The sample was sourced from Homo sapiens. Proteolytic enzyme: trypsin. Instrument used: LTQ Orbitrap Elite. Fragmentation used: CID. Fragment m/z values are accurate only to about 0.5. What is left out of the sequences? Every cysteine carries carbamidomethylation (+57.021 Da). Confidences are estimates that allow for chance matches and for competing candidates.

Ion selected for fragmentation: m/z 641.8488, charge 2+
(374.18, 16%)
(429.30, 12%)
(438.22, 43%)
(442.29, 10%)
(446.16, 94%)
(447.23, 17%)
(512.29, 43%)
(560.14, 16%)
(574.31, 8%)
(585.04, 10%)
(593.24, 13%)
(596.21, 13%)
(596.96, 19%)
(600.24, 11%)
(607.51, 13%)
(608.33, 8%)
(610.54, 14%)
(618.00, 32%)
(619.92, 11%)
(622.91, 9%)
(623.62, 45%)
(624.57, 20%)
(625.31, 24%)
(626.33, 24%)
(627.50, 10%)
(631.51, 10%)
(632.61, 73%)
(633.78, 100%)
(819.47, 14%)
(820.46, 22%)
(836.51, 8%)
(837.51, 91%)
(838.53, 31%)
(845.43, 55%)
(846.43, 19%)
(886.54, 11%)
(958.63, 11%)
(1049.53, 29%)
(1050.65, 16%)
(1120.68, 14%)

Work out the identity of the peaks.
ion	m/z
b(4)-NH3	429.30
y(4)	438.22
b(4)	446.16
b(4) 13C	447.23
b(5)	574.31
p-H2O(2+)	632.61
p-NH3(2+)	633.78
y(8)-H2O	819.47
y(8)-NH3	820.46
y(8)	837.51
y(8) 13C	838.53
b(8)	845.43
b(8) 13C	846.43
b(9)	958.63
y(10)	1049.53
y(10) 13C	1050.65
y(11)	1120.68

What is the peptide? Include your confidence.
R(+6.02)APDQAAEIGSR(+6.02)
Estimated probability: 0.99

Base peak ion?
Ion: p-NH3(2+). m/z: 633.78. Corresponds to the whole peptide after loss of ammonia.

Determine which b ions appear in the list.
b4, b5, b8 and b9.

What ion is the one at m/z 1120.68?
m/z 1120.68, ion y(11), the last 11 residues (APDQAAEIGSR), charge 1+.